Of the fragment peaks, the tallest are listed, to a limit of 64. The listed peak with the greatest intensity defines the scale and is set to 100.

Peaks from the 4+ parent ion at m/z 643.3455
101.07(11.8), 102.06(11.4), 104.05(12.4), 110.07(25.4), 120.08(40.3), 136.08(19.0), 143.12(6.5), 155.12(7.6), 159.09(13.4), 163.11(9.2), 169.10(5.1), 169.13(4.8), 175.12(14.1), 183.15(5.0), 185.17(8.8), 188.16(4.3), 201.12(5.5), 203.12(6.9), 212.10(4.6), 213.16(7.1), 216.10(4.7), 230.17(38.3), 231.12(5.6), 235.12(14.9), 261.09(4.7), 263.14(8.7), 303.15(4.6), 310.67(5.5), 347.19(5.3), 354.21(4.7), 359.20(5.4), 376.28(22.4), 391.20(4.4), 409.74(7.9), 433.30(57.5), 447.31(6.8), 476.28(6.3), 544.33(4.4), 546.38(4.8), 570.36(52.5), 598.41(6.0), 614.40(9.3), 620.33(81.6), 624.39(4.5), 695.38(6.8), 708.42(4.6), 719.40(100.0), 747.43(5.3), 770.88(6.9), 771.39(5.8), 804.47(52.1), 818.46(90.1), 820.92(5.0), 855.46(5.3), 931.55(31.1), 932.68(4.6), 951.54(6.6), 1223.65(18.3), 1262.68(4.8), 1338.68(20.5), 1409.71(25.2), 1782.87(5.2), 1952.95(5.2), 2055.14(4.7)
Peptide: [TMT6plex]-GAFDVVIVMADGSQFPHHGK[TMT6plex]
Confidence: secure
Other candidates: none close
PTMs: a TMT 6/10/11-plex tag on the N-terminus and a TMT 6/10/11-plex tag on K20
Chemical formula: C111[13C]8H182N28[15N]2O31S
Monoisotopic mass: 2569.3517 Da
Share of listed intensity explained: 75%
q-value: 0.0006
Ion assignments: Imm-Q 101.07; Imm-M 104.05; Imm-H 110.07; Imm-F 120.08; int. VI-CO 185.17; int. VM-CO 203.12; int. VI 213.16; int. SQ 216.10; whole tag 230.17; int. VM 231.12; int. PH 235.12; y4++ 354.21; y1+ 376.28; y2+ 433.30; y6++ 476.28; y3+ 570.36; b4+ 620.33; b5+ 719.40; y12++ 770.88; y5+ 804.47; b6+ 818.46; b7+ 931.55; y6+ 951.54; y9+ 1223.65; y10+ 1338.68; y11+ 1409.71

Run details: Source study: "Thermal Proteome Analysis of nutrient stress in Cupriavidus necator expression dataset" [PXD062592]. Derived from Cupriavidus necator H16. Enzymatic digestion was performed using trypsin. Measured on Q Exactive. Peaks come from MaxQuant's processed lists, in which most multiply charged fragments are given as 1+.